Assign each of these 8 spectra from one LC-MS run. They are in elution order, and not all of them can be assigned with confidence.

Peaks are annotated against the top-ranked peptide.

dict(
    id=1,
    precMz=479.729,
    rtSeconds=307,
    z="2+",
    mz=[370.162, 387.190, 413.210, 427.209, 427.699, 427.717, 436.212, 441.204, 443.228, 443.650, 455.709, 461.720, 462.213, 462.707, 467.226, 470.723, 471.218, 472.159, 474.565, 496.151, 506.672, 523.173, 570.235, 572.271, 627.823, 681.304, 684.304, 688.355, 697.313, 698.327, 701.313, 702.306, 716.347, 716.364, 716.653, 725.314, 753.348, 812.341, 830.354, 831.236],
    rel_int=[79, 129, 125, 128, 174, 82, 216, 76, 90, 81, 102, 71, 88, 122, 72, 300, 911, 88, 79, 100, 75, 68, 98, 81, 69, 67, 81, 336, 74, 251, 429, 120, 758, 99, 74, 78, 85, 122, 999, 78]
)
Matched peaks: y4 at 443.228; y5 +E at 572.271; y6 +E at 701.313; y7 +E at 830.354; b3 +KEE at 387.190; b6 +ESL at 716.347; b7++ +H at 427.209; y7-H2O at 812.341; b3-NH3 at 370.162; a6 at 688.355; prec-H2O++ at 470.723; prec-NH3++ at 471.218; int ESLH at 467.226
Possible peptides: {"KEEESLHS": 0.99}
Elemental formula: C39H63N11O17
Monoisotopic mass: 957.4403 Da

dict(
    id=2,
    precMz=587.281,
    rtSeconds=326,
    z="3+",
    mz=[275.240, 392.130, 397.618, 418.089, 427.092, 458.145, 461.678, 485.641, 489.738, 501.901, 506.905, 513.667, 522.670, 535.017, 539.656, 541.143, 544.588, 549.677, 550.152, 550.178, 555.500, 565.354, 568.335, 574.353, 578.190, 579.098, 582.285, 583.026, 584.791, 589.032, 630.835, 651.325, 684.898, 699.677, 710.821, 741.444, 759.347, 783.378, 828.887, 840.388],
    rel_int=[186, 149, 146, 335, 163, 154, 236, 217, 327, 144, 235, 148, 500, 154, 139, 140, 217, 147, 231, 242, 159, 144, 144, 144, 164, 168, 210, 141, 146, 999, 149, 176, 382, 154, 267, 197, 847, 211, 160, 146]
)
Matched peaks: y5 at 651.325; y8++ +PTE at 489.738; y12++ at 710.821; y13++ +P at 759.347
Possible peptides: {"KNPPETDPTEHTEHK": 0.90}
Elemental formula: C74H114N22O28
Monoisotopic mass: 1758.8173 Da

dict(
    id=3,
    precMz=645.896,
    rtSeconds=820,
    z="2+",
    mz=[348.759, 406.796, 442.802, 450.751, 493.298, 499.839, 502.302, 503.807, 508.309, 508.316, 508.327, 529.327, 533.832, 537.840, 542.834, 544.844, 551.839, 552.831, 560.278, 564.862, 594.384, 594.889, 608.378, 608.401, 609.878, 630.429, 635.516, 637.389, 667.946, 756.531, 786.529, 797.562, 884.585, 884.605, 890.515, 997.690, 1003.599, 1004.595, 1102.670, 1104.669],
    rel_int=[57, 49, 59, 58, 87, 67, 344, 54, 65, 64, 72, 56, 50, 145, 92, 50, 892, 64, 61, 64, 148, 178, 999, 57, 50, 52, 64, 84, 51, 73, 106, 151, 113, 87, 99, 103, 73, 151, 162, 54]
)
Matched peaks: y7 at 756.531; b8 at 890.515; b9 +L at 1003.599; b9++ at 502.302; b10 +V at 1102.670; b10++ at 551.839; b11++ +L at 608.378; b9-H2O++ at 493.298; b10-H2O++ at 542.834; prec-NH3++ at 637.389
Possible peptides: {"SMSTKKKVLVLG": 0.90}
Elemental formula: C57H107N15O16S
Monoisotopic mass: 1289.7741 Da

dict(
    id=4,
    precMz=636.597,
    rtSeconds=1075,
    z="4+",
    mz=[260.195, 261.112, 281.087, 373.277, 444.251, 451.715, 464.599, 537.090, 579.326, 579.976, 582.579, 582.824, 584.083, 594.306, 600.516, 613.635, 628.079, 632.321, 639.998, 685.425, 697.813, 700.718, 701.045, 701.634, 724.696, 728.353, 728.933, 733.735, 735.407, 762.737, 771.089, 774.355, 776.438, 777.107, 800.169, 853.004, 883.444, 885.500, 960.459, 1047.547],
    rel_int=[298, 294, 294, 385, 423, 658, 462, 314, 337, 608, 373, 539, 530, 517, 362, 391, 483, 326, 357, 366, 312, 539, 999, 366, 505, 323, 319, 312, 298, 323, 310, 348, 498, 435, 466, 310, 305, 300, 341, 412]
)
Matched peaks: y2 +LK at 260.195; y3 +L at 373.277; y11++ at 685.425; y12++ +S at 728.933; y15++ +QGQ at 885.500; y18+++ +AQM at 700.718; y19+++ +V at 733.735; y20+++ +K at 776.438; y20++++ at 582.579; b4 at 444.251; b8++ at 451.715
Possible peptides: {"SEKVAQMQGQSKIVQERQDLLK": 0.90}
Elemental formula: C107H187N33O36S
Monoisotopic mass: 2542.3537 Da

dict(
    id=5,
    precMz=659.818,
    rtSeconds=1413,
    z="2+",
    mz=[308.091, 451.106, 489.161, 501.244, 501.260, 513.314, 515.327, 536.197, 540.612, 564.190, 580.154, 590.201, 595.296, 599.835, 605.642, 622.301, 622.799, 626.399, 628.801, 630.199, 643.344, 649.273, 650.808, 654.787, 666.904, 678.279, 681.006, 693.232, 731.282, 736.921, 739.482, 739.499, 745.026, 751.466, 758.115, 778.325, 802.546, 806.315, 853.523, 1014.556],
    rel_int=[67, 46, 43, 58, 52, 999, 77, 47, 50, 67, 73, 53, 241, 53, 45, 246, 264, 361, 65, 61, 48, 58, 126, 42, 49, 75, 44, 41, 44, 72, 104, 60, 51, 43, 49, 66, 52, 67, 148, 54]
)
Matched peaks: y5 at 513.314; y6 +I at 626.399; b7 at 693.232; b8 +I at 806.315; a8 at 778.325; prec-H2O++ at 650.808
Possible peptides: {"SVNADCCIPAGLR": 0.60}

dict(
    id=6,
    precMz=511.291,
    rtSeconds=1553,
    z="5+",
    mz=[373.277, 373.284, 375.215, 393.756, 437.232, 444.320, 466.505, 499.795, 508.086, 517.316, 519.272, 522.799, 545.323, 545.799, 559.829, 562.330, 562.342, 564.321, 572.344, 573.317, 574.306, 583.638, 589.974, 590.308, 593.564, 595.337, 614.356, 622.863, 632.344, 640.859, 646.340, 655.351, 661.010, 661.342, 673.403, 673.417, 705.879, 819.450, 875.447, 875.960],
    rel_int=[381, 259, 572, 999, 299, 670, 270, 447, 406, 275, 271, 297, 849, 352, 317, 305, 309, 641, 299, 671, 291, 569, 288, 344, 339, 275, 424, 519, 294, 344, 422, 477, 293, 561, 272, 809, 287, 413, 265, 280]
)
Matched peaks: y3 +LLK at 373.284; y4 +A at 444.320; y10++ at 572.344; y11++ +T at 622.863; y14++ +ETY at 819.450; b3 +AFR at 375.215; b5 +GL at 545.323; b6 +K at 673.417; b7++ +L at 393.756; b9++ +EE at 522.799; b10++ +T at 573.317; b17+++ at 661.010; y11-NH3++ at 614.356; b10-H2O++ at 564.321; b11-NH3++ at 646.340; b15-NH3++ at 875.447; b17+++ isotope at 661.342
Possible peptides: {"AFRGLKLEETYTNKDVDKALLK": 0.99}
Elemental formula: C115H190N30O35
Monoisotopic mass: 2551.4010 Da

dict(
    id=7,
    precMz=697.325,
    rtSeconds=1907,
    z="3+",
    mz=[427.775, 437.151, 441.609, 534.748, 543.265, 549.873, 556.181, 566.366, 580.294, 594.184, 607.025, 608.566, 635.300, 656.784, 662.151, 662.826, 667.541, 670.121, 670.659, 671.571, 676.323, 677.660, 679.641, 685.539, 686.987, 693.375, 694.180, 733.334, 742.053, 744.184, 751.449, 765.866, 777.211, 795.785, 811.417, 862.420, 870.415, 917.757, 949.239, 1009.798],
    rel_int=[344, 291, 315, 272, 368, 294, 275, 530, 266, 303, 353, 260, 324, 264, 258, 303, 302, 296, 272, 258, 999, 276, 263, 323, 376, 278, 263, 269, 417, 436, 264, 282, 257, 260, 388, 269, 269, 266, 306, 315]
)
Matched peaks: y5 at 566.366; y7 +AN at 751.449; y11-NH3++ at 662.826; b4-H2O at 437.151
Possible peptides: {"M[Oxidation]GYSMYQEFWANPKPKP": 0.30, "MGYSM[Oxidation]YQEFWANPKPKP": 0.30}

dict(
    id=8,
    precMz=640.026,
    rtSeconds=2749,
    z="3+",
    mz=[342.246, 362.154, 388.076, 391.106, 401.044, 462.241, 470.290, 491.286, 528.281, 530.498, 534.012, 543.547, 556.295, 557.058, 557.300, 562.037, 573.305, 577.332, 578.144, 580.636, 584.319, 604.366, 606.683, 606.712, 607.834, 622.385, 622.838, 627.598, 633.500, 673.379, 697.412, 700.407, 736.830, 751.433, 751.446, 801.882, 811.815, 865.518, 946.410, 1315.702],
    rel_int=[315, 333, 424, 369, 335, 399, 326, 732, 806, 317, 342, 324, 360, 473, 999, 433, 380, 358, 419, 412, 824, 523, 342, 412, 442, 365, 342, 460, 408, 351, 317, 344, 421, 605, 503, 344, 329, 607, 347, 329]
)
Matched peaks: y5 at 491.286; y6 +L at 604.366; y7 +F at 751.433; b5 at 557.300; b11++ at 584.319
Possible peptides: {"RATIDPETGLLFLSLSKG": 0.60}

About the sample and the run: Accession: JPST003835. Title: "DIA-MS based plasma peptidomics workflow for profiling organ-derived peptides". The biological material was derived from Mus musculus. Experimental condition: material: liver; extract: endogenous peptide extract. The samples were not digested with a protease. MS/MS acquired on timsTOF HT.